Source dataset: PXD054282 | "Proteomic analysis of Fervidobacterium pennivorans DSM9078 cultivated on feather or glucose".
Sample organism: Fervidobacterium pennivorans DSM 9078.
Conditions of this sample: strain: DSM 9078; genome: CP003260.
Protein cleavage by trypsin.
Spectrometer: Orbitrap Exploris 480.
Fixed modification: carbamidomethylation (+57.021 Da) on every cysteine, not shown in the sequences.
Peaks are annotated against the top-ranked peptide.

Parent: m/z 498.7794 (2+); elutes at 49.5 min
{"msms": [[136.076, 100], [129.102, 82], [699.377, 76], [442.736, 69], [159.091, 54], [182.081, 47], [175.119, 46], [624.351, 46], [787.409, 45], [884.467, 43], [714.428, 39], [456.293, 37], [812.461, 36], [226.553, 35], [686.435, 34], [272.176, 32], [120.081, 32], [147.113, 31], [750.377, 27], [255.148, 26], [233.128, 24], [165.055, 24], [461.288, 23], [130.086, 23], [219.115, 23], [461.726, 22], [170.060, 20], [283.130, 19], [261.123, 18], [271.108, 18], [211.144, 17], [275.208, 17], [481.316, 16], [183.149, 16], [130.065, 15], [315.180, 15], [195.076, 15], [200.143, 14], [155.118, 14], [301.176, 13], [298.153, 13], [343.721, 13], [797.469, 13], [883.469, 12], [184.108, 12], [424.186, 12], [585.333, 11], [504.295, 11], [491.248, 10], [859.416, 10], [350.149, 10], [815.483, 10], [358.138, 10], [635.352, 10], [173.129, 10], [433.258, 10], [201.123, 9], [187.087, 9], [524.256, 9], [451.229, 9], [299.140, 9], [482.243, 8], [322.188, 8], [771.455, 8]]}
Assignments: y1 +Y 182.081, y2 +T 283.130, y7 883.469, b3 +IYR 433.258, b4 +A 504.295, b5^2 +P 301.176, b6 +L 714.428, b7 +T 815.483, b7-H2O 797.469, a6 686.435, Imm-Y 136.076
Candidate: IYRAPLTY (confidence 85%) / something else (confidence 15%)
Elemental formula: C48H73N11O12 | Bond coverage: 6 of 7 | Taxon: Fervidobacterium pennivorans | Cleavage: one end was not made by the enzyme | Residues the ladder does not order: Y2-R3